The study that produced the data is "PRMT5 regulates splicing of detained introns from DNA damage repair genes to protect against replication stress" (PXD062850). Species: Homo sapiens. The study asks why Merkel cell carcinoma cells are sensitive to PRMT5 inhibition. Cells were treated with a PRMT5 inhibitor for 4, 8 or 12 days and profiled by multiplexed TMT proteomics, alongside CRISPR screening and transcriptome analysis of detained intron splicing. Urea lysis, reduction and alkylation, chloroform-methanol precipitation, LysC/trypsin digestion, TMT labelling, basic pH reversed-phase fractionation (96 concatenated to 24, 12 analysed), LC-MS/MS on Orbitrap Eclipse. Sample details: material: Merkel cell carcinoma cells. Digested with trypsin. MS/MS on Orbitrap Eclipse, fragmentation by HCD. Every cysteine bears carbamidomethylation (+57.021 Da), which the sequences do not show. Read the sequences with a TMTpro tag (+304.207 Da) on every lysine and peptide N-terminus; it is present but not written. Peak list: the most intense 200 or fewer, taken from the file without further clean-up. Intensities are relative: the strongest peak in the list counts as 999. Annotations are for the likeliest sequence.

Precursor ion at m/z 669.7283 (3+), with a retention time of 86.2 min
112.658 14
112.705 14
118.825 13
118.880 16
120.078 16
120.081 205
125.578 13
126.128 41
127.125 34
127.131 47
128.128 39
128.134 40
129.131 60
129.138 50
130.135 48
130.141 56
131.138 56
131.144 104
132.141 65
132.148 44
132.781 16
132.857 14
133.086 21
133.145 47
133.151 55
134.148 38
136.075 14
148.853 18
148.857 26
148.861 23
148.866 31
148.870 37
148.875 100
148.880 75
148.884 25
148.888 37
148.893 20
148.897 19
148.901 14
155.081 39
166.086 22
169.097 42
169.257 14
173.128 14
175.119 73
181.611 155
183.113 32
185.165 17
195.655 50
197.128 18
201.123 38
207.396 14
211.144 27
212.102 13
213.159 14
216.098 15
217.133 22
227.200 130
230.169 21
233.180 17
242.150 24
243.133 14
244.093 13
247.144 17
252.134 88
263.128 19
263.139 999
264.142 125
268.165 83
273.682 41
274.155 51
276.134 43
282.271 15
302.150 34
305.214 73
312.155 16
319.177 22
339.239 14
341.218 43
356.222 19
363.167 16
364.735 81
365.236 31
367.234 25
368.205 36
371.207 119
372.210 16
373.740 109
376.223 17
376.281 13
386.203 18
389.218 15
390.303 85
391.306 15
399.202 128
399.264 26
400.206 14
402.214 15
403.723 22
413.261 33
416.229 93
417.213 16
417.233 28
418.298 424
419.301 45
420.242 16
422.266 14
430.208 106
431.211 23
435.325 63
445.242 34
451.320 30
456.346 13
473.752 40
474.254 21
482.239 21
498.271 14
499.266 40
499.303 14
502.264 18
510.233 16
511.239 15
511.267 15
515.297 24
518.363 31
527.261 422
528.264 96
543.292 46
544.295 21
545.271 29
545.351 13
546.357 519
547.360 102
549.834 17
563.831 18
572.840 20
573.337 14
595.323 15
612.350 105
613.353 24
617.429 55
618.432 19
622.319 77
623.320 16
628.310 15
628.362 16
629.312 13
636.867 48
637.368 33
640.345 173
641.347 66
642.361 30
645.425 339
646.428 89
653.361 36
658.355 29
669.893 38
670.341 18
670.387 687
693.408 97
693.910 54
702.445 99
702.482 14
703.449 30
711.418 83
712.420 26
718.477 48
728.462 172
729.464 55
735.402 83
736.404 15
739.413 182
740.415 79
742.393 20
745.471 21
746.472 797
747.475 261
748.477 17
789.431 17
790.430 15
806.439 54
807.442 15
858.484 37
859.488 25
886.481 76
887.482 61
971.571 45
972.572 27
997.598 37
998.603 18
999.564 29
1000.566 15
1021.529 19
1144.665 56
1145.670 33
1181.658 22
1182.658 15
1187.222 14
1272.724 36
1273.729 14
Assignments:
  166.086 y1
  263.139 y2
  376.223 y3
  418.298 b1
  546.357 b2
  645.425 b3
  746.472 b4
  997.598 b7
  1144.665 b8
  1272.724 b9
  728.462 b4-H2O
  390.303 a1
  518.363 a2
  617.429 a3
  718.477 a4
  155.081 internal-PG
  173.128 internal-VT-CO
  183.113 internal-VT-H2O
  185.165 internal-LV-CO
  201.123 internal-VT
  211.144 internal-LP
  213.159 internal-LV
  242.150 internal-QL
  247.144 internal-VF
  252.134 internal-PPG
  276.134 internal-FQ
  302.150 internal-PGF
  341.218 internal-QLV
  389.218 internal-FQL
  399.202 internal-PPGF
  430.208 internal-PGFQ
  527.261 internal-PPGFQ
  543.292 internal-PGFQL
  640.345 internal-PPGFQL
  642.361 internal-PGFQLV
  120.081 imm. F
  305.214 whole tag
  126.128 reporter ion
  127.125 reporter ion
  127.131 reporter ion
  128.128 reporter ion
  128.134 reporter ion
  129.131 reporter ion
  129.138 reporter ion
  130.135 reporter ion
  130.141 reporter ion
  131.138 reporter ion
  131.144 reporter ion
  132.141 reporter ion
  132.148 reporter ion
  133.145 reporter ion
  133.151 reporter ion
  134.148 reporter ion
  264.142 y2 iso1
  391.306 a1 iso1
  400.206 internal-PPGF iso1
  419.301 b1 iso1
  431.211 internal-PGFQ iso1
  528.264 internal-PPGFQ iso1
  544.295 internal-PGFQL iso1
  547.360 b2 iso1
  618.432 a3 iso1
  641.347 internal-PPGFQL iso1
  646.428 b3 iso1
  729.464 b4-H2O iso1
  747.475 b4 iso1
  748.477 b4 iso2
  998.603 b7 iso1
  1145.670 b8 iso1
  1273.729 b9 iso1
Candidates:
* IQVTPPGFQLVFLPF (prob. 99%)
PTMs: only the fixed ones
Precursor error: +3.2 ppm
Intensity explained: 58%
Bonds covered: 10 of 14
From protein: X-ray repair cross-complementing protein 6 (XRCC6, P12956)
Observed mass: 2006.163 Da
Specificity: one end was not made by the enzyme